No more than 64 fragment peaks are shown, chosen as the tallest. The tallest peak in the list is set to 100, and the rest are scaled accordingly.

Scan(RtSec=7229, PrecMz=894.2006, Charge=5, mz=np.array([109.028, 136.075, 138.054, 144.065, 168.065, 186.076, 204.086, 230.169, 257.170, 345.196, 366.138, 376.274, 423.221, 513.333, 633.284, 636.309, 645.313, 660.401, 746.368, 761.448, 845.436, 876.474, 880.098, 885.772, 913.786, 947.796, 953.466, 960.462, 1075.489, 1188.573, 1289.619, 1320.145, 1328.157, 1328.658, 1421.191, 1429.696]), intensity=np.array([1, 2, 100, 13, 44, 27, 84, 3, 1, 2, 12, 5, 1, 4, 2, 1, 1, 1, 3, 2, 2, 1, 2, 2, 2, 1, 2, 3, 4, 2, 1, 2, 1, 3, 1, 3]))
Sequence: (tmt)-DQC(cam)IVDDITYNVNDTFHK(tmt) with an N-glycan of about 1810 Da, composition not settled, taking the precursor as the M+2 isotope peak
Probability: 90%
Runners-up: none close
Observed mass: 4465.967 Da
Peak labels:
immonium Y	136.075
ox HexNAc fragment	138.054
ox HexNAc fragment	144.065
ox HexNAc-2H2O	168.065
ox HexNAc-H2O	186.076
ox HexNAc	204.086
whole tag	230.169
y2(2+)	257.170
b1	345.196
ox HexHexNAc	366.138
y1	376.274
y2	513.333
b3	633.284
y3	660.401
b4	746.368
y4	761.448
b5	845.436
y5	876.474
Y0(3+)	885.772
Y1(3+)	953.466
b6	960.462
b7	1075.489
b8	1188.573
b9	1289.619
Y0(2+)	1328.157
Y0(2+) isotope	1328.658
Y1(2+)	1429.696

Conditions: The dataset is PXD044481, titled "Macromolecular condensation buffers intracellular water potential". The sample comes from Mus musculus. Proteins were subjected to digestion with trypsin. Instrument = Q Exactive; fragmentation = HCD.